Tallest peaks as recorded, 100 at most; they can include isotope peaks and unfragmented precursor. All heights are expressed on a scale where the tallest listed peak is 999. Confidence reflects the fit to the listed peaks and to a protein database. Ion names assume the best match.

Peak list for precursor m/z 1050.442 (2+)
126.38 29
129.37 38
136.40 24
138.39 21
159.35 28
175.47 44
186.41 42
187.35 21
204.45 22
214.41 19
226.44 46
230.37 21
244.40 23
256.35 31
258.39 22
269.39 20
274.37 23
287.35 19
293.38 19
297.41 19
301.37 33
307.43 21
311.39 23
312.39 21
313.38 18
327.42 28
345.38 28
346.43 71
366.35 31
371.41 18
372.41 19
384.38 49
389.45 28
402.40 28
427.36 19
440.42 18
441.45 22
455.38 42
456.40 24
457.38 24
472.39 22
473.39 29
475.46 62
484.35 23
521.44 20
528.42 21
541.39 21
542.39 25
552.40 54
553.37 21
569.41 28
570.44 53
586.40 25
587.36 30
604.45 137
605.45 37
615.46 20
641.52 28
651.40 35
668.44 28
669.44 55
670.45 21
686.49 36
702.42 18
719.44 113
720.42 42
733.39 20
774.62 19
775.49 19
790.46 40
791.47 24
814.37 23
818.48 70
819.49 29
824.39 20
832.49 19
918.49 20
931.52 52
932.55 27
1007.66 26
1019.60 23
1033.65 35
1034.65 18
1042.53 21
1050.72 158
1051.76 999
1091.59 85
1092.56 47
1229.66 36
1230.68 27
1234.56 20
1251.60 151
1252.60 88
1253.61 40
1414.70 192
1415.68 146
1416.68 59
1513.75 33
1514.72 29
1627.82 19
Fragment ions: 287.35 b4+, 346.43 y3+, 384.38 b5-H2O+, 402.40 b5+, 455.38 b6-H2O+, 473.39 b6+, 475.46 y4+, 569.41 b7-H2O+, 570.44 b7-NH3+, 586.40 y5-H2O+, 587.36 b7+, 604.45 y5+, 605.45 y5+ iso1, 668.44 b8-H2O+, 669.44 b8-NH3+, 670.45 b8-NH3+ iso1, 686.49 b8+, 702.42 y6-NH3+, 719.44 y6+, 720.42 y6+ iso1, 818.48 y7+, 819.49 y7+ iso1, 832.49 b9-NH3+, 931.52 y8+, 932.55 y8+ iso1, 1091.59 y9+, 1092.56 y9+ iso1, 1251.60 y10+, 1252.60 y10+ iso1, 1414.70 y11+, 1415.68 y11+ iso1, 1513.75 y12+, 1514.72 y12+ iso1, 1627.82 y13+
Plausible peptides: {"GAGTDANVYC[Carbamidomethyl]C[Carbamidomethyl]LVDEEGNR": 0.99}
Modifications: carbamidomethylation on C10 and carbamidomethylation on C11 | Molecular formula: C83H130N26O34S2 | Calculated mass: 2098.8684 Da | Share of listed intensity explained: 40% | Cleavages seen: 13 of 18 | Observed mass: 2098.869 Da | Residues the ladder does not order: G1-T4, G17-R19

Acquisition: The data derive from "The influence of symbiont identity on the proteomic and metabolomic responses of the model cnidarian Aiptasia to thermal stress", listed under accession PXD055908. Origin (species): Exaiptasia diaphana. The sample: material: host tissue fraction (symbionts removed). Proteins were cut into peptides with trypsin. MS/MS on Orbitrap Fusion Lumos, fragmentation by HCD. Fragments were measured at unit resolution, so match them within 0.5 m/z.